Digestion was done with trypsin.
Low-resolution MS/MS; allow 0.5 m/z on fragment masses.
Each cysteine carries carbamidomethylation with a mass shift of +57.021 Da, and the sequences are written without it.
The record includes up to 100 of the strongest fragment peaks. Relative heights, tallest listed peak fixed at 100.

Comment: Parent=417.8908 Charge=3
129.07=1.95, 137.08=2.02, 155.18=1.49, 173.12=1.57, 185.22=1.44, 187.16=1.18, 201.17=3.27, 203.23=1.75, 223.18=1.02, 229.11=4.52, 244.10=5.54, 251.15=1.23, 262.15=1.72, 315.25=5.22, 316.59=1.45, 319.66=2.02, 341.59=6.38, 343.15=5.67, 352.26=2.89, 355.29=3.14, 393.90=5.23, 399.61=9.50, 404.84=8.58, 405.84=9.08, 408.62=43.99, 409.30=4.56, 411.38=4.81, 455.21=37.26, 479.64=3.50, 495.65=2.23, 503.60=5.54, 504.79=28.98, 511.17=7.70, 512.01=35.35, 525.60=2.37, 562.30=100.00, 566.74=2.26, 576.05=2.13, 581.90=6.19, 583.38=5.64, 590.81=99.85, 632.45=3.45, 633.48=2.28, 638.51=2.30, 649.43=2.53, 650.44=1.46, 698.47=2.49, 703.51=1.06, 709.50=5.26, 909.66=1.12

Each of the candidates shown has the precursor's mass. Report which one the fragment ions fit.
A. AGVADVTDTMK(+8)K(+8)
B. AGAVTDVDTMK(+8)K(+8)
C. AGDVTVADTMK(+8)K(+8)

Candidate C: AGDVTVADTMK(+8)K(+8). Ion types: b and y; matched: 7 for A, 7 for B and 15 for C.

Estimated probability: 99%
Peaks accounted for:
244.10,b3
319.66,y5++
343.15,b4
355.29,y6++
404.84,y7++
455.21,y8++
504.79,y9++
562.30,y10++
590.81,y11++
638.51,y5
709.50,y6